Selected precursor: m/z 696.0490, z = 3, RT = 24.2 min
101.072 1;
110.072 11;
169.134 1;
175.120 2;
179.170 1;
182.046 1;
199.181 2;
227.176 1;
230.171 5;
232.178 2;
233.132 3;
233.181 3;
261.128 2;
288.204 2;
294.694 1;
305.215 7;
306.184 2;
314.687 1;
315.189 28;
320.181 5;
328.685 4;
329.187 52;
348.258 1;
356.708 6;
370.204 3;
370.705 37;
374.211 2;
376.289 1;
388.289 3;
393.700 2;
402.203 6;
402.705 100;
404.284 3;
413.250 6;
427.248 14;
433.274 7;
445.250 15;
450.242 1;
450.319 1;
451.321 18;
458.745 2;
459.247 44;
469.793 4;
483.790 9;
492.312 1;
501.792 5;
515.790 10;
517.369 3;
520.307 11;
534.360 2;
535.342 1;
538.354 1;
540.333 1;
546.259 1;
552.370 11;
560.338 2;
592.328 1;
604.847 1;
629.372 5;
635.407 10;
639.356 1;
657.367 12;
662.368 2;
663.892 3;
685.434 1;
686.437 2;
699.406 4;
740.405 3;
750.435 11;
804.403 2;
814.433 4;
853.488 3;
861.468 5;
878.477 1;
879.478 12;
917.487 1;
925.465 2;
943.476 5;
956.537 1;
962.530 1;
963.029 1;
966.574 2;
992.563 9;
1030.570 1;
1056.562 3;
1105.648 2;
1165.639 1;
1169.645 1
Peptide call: [TMTpro]-QSHM[Oxidation]LLIEDM[Oxidation]TK[TMTpro] 0.99
Formula: C77[13C]14H154N18[15N]4O28S2
Monoisotopic mass: 2085.1095 Da
Precursor mass error: +7.5 ppm
Matched intensity: 66%
Bonds covered: 11 of 11
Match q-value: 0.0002
From protein: Titin (Ttn, A2ASS6)
Taxon: Mus musculus
Precursor neutral mass: 2085.125 Da
Ion assignments:
101.072	immonium Q
110.072	immonium H
199.181	internal LL-CO
227.176	internal LL
233.132	internal M[Oxidation]L-CO
261.128	internal M[Oxidation]L
305.215	intact tag
320.181	b3-H2O²⁺
329.187	b3²⁺
374.211	internal M[Oxidation]LL
393.700	b4-H2O²⁺
402.705	b4²⁺
433.274	b1
450.242	b5-H2O²⁺
451.321	y1
459.247	b5²⁺
492.312	a2
515.790	b6²⁺
520.307	b2
534.360	y2-H2O
535.342	y2-NH3
552.370	y2
629.372	a3
635.407	y3-CH4SO
639.356	b3-H2O
657.367	b3
699.406	y3
740.405	b4-CH4SO
750.435	y4-CH4SO
804.403	b4
814.433	y4
853.488	b5-CH4SO
879.478	y5-CH4SO
917.487	b5
925.465	y5-H2O
943.476	y5
966.574	b6-CH4SO
992.563	y6-CH4SO
1030.570	b6
1056.562	y6
1105.648	y7-CH4SO
1169.645	y7

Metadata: This one is from Mus musculus. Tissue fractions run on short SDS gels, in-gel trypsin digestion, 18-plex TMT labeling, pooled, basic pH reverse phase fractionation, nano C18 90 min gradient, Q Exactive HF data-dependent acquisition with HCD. Recorded for this sample: material: heart tissue; fraction: 31. The proteins had been digested by trypsin. Fragmentation by HCD; spectra measured on Q Exactive HF.